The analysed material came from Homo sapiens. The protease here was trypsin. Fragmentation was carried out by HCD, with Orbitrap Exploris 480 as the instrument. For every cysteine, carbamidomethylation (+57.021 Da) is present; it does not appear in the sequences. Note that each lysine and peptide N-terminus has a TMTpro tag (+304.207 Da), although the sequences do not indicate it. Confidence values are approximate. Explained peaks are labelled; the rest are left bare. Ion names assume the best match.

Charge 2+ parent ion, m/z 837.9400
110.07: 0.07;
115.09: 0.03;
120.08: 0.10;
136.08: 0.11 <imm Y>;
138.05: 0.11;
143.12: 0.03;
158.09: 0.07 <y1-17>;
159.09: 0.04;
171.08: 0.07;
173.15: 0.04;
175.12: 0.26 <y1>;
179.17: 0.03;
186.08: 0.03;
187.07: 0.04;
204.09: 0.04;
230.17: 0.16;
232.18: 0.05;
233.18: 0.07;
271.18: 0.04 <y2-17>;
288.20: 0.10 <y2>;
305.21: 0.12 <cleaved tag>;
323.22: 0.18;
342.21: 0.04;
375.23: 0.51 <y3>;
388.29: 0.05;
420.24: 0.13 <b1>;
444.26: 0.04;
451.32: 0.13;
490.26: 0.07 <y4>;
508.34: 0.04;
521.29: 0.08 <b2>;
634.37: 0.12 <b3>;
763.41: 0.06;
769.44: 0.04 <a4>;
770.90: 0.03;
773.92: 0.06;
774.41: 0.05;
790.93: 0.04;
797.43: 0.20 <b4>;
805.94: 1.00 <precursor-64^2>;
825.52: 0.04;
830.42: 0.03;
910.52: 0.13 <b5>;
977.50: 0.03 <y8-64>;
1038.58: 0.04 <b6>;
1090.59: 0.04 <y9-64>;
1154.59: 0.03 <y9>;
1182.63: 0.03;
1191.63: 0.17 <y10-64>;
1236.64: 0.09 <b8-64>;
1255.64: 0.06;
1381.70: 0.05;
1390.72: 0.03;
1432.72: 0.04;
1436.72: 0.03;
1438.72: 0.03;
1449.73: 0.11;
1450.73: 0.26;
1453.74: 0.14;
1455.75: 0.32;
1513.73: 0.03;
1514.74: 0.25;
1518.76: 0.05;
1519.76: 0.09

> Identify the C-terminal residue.
R, that is, arginine.

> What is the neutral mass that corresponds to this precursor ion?
Take the m/z, subtract 1.00728, multiply what remains by 2, and you get 1673.865 Da.

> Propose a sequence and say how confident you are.
N(deam)TLYLQM(ox)N(deam)SLR (confidence 99%)

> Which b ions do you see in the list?
b1, b2, b3, b4, b5 and b6.